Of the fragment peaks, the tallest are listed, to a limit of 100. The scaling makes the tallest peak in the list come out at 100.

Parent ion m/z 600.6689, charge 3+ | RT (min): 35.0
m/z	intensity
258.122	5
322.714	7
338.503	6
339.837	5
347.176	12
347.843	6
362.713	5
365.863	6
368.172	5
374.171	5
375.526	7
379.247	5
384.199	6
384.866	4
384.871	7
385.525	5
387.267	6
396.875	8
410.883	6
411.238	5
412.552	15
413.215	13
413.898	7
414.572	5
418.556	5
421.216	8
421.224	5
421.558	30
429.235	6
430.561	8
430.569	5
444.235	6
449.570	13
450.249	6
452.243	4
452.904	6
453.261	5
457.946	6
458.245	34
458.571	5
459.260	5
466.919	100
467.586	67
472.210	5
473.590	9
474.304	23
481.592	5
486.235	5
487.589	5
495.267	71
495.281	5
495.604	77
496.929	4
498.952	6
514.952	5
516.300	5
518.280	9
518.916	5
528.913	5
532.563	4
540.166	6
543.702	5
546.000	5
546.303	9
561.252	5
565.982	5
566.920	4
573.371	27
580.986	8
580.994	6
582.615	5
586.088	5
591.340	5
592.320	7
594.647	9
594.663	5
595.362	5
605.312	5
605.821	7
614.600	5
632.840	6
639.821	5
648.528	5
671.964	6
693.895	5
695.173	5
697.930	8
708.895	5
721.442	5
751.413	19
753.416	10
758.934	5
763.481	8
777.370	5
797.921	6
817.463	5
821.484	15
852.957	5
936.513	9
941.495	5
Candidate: KHITAAEIDTFVSLVR (0.90)
Mods: none; Calculated monoisotopic mass: 1798.9941 Da; Mass error: -5.1 ppm; Bond coverage: 7 of 15; Protein match: Inositol 1,4,5-trisphosphate-gated calcium channel ITPR1 (Itpr1, P11881); Measured neutral mass: 1798.985 Da; Order taken from the database: K1-I3, T4-E7, T10-F11, L14-R16
Labelled peaks: 379.247 b3; 387.267 y3; 474.304 y4; 516.300 y9-H2O++; 573.371 y5; 594.663 parent-H2O+++; 605.312 b11-H2O++; 605.821 b11-NH3++; 751.413 b7; 758.934 y14-H2O++; 821.484 y7; 936.513 y8

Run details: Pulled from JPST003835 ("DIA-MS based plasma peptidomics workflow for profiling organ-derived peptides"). Sample organism: Mus musculus. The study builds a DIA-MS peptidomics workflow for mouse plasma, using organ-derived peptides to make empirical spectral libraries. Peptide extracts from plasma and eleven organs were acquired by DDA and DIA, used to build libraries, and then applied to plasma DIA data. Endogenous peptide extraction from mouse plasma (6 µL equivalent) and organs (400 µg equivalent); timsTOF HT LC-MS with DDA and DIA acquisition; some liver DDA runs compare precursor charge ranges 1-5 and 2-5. The analysis was done without digesting the sample with a protease. The experiment used timsTOF HT as its mass spectrometer.